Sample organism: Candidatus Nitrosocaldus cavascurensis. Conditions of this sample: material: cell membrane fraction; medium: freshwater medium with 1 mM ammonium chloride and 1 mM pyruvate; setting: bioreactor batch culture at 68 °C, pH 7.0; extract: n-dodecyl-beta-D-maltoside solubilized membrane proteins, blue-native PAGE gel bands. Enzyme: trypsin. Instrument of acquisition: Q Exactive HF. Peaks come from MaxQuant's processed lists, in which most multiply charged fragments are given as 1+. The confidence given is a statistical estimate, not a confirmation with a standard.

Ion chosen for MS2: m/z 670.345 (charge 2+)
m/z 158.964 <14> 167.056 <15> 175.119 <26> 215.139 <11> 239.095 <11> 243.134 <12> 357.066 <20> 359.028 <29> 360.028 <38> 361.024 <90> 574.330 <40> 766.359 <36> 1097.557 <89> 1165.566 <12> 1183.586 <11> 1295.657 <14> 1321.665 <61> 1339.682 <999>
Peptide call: LESSIVDALTNR + a sodium ion in place of a proton (+21.982 Da) (site open), 40%
Neutral mass: 1338.675 Da
Marked peaks:
1339.682,p
1097.557,y(10)
574.330,y(5)
766.359,b(7)
175.119,y(1)
243.134,b(2)
1165.566,b(11)
215.139,a(2)